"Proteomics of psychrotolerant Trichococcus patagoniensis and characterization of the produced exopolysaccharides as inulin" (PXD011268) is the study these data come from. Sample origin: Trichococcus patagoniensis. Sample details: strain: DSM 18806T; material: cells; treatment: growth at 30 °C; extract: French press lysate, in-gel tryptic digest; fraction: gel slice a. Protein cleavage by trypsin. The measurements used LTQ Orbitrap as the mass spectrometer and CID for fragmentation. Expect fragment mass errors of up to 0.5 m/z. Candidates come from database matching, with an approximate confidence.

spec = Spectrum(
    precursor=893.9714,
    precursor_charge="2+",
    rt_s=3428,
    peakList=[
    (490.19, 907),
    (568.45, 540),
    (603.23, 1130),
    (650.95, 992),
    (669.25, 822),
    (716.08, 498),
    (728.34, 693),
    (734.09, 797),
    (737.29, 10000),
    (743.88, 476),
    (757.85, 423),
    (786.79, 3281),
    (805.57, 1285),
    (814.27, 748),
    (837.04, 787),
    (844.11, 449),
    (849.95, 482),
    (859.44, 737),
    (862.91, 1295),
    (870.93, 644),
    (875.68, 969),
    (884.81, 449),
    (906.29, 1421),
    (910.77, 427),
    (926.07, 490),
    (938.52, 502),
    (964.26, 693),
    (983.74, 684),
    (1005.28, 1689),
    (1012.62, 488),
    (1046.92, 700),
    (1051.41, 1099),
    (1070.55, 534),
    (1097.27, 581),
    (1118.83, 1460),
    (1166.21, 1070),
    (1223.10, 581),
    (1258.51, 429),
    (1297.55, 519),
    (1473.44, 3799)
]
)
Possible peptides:
  LTVPEELVTAMLEADR: 0.99
PTMs: none | Elemental formula: C77H131N19O27S | Calculated monoisotopic mass: 1785.9183 Da | Precursor error: +5.6 ppm | Neutral mass: 1785.928 Da | Order taken from the database: L1-T2, P4-E6, E13-R16
Fragment ions:
737.29	y13^2
1473.44	y13
786.79	y14^2
1005.28	y9
906.29	y8
805.57	y7
603.23	y5
490.19	y4
669.25	b6
734.09	y6
728.34	y13-H2O^2
1297.55	b12
884.81	precursor-H2O^2